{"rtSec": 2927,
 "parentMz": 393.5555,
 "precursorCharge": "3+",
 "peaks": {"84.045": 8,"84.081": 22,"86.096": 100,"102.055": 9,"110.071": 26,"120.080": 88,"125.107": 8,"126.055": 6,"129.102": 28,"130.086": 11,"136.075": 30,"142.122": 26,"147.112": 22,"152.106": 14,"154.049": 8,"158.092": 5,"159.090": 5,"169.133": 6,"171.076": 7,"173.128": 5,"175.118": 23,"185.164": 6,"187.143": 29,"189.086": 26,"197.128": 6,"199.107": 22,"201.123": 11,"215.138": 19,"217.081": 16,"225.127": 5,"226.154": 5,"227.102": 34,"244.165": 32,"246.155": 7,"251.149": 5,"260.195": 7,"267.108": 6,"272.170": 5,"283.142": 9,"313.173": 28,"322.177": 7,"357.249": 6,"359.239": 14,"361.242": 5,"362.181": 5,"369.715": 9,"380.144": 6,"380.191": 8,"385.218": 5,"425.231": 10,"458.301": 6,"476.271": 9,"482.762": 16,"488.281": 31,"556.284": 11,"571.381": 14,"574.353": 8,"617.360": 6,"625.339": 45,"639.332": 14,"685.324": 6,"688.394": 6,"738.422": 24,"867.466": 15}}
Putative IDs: {"LTPEIHEIAR": 0.99}
Elemental formula: C52H87N15O16
Theoretical neutral mass: 1177.6455 Da
Bonds covered: 8 of 9
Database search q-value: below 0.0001
Observed mass: 1177.645 Da
Order taken from the database: L1-T2
Interpreted peaks:
* 84.045 = Imm-E-H2O
* 86.096 = Imm-L/I
* 102.055 = Imm-E
* 110.071 = Imm-H
* 158.092 = y1-NH3
* 175.118 = y1
* 187.143 = a2
* 197.128 = b2-H2O
* 215.138 = b2
* 246.155 = y2
* 313.173 = y5++
* 322.177 = y8+++
* 359.239 = y3
* 362.181 = internal EIH-H2O
* 369.715 = y6++
* 380.191 = internal EIH
* 425.231 = y7-H2O++
* 482.762 = y8++
* 488.281 = y4
* 625.339 = y5
* 738.422 = y6
* 867.466 = y7

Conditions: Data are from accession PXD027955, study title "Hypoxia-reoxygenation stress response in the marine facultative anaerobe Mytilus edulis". The sample originates from Mytilus edulis. The sample: material: digestive gland mitochondria; extract: phosphoprotein enrichment; treatment: normoxic control. The proteins underwent trypsin digestion. Run on Q Exactive.